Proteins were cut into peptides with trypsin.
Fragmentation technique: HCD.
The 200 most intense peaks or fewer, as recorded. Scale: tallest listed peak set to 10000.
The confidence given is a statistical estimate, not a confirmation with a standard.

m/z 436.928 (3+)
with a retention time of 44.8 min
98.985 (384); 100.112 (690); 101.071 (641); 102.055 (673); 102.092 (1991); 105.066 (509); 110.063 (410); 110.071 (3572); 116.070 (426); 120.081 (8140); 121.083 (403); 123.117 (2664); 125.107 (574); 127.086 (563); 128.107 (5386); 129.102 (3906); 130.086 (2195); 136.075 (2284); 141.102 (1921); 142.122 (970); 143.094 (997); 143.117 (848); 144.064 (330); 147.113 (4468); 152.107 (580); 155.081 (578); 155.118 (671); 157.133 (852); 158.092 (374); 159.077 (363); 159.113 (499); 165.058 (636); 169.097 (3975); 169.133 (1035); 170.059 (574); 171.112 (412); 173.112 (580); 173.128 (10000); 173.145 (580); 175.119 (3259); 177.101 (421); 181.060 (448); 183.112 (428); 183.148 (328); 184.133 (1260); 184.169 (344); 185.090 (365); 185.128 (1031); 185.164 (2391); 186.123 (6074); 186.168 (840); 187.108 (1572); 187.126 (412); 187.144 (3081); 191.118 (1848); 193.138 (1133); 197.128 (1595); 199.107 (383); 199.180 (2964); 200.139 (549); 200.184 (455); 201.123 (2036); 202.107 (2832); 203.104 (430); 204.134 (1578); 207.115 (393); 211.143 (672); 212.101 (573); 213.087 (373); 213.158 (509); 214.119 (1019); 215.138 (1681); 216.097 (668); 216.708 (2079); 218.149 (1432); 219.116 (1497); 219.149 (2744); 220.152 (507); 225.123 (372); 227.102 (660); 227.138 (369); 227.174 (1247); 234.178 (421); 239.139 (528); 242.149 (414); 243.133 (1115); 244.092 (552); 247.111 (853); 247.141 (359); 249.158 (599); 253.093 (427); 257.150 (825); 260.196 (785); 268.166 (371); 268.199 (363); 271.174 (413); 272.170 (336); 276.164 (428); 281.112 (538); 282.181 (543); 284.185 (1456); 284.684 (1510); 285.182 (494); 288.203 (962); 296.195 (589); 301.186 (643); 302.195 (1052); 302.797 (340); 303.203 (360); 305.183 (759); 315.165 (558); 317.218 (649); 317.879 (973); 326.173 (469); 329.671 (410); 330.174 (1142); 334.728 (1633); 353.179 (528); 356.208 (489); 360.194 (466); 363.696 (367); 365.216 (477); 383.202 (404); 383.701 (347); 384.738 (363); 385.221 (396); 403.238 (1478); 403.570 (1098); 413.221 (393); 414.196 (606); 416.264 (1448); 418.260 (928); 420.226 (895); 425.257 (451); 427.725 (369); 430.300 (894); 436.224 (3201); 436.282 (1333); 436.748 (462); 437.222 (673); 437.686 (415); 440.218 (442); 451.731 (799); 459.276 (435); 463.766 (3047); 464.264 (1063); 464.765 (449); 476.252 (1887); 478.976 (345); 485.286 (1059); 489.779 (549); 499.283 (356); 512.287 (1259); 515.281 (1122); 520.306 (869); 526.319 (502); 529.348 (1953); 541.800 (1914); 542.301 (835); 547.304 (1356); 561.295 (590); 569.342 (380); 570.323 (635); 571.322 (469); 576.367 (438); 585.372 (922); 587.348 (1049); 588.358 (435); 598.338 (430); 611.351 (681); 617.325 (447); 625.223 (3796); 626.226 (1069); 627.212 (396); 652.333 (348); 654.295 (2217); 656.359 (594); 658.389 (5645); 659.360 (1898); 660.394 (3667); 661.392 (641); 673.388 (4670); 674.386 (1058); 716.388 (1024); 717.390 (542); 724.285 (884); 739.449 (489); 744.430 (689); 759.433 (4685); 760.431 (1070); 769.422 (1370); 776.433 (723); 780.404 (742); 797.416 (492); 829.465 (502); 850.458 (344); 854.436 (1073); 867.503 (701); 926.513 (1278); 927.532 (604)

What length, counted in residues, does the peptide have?
Residues: 11.

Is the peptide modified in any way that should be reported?
The answer is no.

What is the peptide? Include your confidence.
- LISQQKVFFAK	99%

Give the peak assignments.
y(1) = 147.11, y(2) = 218.15, y(3) = 365.22, y(3)^2+ = 183.11, y(4) = 512.29, y(5) = 611.35, y(6) = 739.45, y(7) = 867.50, y(9)^2+ = 541.80, y(10)^2+ = 598.34, b(2) = 227.17, b(5) = 570.32, y(1)-H2O = 129.10, y(1)-NH3 = 130.09, y(2)-H2O = 200.14, y(2)-NH3 = 201.12, y(8)-NH3^2+ = 489.78, b(3)-H2O = 296.20, b(8)-NH3 = 927.53, a(2) = 199.18, imm Q = 101.07, imm F = 120.08, imm F M+1 = 121.08, a(2) M+1 = 200.18, y(9)^2+ M+1 = 542.30, b(5) M+1 = 571.32

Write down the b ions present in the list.
b2 and b5.